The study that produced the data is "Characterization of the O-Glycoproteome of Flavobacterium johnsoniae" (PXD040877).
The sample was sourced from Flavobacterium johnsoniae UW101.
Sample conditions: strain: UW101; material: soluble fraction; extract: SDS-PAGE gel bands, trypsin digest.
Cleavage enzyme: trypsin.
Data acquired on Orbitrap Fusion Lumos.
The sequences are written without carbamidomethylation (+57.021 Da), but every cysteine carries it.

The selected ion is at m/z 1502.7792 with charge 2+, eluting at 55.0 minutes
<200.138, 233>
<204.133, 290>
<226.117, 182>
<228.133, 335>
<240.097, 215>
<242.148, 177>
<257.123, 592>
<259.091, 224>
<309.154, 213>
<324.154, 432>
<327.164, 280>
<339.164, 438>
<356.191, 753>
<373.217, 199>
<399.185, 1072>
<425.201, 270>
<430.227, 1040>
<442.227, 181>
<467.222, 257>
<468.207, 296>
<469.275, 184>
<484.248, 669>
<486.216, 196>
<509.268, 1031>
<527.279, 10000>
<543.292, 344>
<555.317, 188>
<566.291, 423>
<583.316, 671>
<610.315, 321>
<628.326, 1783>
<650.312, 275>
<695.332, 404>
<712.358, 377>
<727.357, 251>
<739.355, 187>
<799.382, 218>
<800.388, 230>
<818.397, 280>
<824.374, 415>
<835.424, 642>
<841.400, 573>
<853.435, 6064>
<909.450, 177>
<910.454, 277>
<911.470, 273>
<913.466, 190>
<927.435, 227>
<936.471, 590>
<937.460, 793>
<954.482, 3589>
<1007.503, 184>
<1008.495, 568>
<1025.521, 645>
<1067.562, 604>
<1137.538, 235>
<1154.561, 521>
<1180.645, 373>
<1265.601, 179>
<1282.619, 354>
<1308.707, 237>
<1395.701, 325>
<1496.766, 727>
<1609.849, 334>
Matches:
1) NLQQVEELAEQIIGMQLITPQTPPEGK | 99%
Modifications: none; Formula: C131H218N34O44S; Calculated mass: 3003.5587 Da; Precursor mass error: -4.9 ppm; Cleavages seen: 20 of 26; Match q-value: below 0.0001; Protein: Succinate--CoA ligase [ADP-forming] subunit beta (sucC, A5FHX8); Residues: 69-95; Species: Flavobacterium johnsoniae
Marked peaks: a2 200.14 | y2 204.13 | int(PQ) 226.12 | b2 228.13 | int(LQ) 242.15 | int(QQ) 257.12 | int(EE) 259.09 | int(TPQ-H2O) 309.15 | int(PPE) 324.15 | int(TPQ) 327.16 | b3-NH3 339.16 | b3 356.19 | int(TPPE) 425.20 | y4 430.23 | int(LAEQ) 442.23 | b4-NH3 467.22 | int(LQQV) 469.28 | b4 484.25 | int(QVEE) 486.22 | y5-H2O 509.27 | y5 527.28 | b5-NH3 566.29 | b5 583.32 | y6-H2O 610.32 | y6 628.33 | int(PQTPPE) 650.31 | b6-NH3 695.33 | b6 712.36 | y7-NH3 739.36 | b7-NH3 824.37 | y8-H2O 835.42 | b7 841.40 | y8 853.44 | b8-H2O 936.47 | b8-NH3 937.46 | b8 954.48 | b9-H2O 1007.50 | b9-NH3 1008.50 | b9 1025.52 | y10 1067.56 | b10-NH3 1137.54 | b10 1154.56 | y11 1180.65 | b11-NH3 1265.60 | b11 1282.62 | y12 1308.71 | b12 1395.70 | y14 1496.77 | y15 1609.85